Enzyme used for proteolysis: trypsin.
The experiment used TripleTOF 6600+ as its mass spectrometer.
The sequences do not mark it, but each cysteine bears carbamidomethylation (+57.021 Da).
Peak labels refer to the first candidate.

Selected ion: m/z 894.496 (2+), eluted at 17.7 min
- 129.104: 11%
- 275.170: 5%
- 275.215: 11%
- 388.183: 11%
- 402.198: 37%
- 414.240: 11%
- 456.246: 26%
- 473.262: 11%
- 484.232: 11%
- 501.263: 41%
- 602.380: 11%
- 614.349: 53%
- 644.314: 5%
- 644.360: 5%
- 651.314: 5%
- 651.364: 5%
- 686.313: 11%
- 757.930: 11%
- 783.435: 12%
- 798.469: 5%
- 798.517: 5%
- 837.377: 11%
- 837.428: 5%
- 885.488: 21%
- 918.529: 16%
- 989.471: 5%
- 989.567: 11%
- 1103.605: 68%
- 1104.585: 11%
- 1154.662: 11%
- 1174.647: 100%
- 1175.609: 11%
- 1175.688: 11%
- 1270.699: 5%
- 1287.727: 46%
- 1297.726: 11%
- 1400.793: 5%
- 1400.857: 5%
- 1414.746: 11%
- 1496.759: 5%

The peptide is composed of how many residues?
The peptide has 17 residues.

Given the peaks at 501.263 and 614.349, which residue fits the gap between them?
That is a gap of 113.086, so it matches leucine or isoleucine (L/I) (residue mass 113.084).

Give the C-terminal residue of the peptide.
Residue: lysine (K).

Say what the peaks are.
388.183 [b4] | 402.198 [internal SSNI] | 484.232 [b5-NH3] | 501.263 [b5] | 602.380 [y5] | 614.349 [b6] | 644.360 [y12(2+)] | 757.930 [y14(2+)] | 885.488 [p-H2O(2+)] | 918.529 [y8] | 989.567 [y9] | 1103.605 [y10] | 1174.647 [y11] | 1270.699 [y12-NH3] | 1287.727 [y12] | 1400.793 [y13] | 1496.759 [b15-NH3]

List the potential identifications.
VSSNIIANATQSDIVKK
Probability: 99%

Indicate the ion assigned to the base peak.
The identity of the m/z 1174.647 peak is y11: the last 11 residues (ANATQSDIVKK), charge 1+.

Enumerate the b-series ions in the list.
b4, b5 and b6.